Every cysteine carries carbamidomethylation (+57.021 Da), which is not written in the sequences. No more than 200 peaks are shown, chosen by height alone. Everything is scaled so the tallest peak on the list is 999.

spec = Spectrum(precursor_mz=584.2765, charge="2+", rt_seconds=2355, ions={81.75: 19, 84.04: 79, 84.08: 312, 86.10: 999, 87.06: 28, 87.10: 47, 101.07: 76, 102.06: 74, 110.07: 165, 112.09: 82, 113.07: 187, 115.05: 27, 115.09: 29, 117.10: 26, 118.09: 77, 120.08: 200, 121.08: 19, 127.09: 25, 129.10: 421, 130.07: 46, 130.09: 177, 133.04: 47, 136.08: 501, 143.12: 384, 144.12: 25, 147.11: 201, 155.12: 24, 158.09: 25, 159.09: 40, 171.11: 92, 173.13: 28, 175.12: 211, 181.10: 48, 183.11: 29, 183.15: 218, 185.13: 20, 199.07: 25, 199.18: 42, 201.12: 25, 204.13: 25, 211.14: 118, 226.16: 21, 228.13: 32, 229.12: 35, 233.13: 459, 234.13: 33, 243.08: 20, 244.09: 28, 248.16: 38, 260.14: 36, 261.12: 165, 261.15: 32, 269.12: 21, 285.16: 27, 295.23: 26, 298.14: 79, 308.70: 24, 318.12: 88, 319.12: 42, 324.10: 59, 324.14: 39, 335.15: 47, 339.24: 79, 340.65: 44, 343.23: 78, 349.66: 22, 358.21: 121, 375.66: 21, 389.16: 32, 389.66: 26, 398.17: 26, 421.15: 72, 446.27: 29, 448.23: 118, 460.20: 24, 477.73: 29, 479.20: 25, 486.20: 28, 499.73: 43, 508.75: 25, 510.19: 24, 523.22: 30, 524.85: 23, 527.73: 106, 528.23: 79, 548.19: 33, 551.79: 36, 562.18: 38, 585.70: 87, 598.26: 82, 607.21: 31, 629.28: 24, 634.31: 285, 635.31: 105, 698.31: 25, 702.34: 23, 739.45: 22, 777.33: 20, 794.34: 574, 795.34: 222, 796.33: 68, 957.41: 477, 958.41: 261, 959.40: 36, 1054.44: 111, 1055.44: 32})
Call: LPYCWLCR
Certainty: confident, 99%
Precursor error: +1.7 ppm
Explained intensity: 52%
Backbone bonds with an ion: 7 of 7
Source protein: Pulmonary surfactant-associated protein B (SFTPB, P07988)
Species: Homo sapiens
Observed mass: 1166.538 Da
Order not shown by the fragments: none
Explained peaks:
86.10,imm(L/I)
87.10,imm(L/I) 13C
112.09,imm(R-NH3)
133.04,imm(C(cam))
136.08,imm(Y)
158.09,y1-NH3
159.09,imm(W)
175.12,y1
183.15,a2
211.14,b2
233.13,internal-PY-CO
234.13,internal-PY-CO 13C
261.12,internal-PY
318.12,y2-NH3
324.10,internal-YC
335.15,y2
389.16,y5-NH3²⁺
389.66,y5-NH3²⁺ 13C
421.15,internal-PYC
448.23,y3
460.20,internal-CWL
479.20,y6²⁺
527.73,y7²⁺
528.23,y7²⁺ 13C
634.31,y4
777.33,y5-NH3
794.34,y5
957.41,y6
958.41,y6 13C
1054.44,y7
1055.44,y7 13C

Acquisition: The sample was obtained from Homo sapiens. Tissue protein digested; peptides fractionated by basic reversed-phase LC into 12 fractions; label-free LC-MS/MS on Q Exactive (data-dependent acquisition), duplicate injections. Acquired with HCD fragmentation.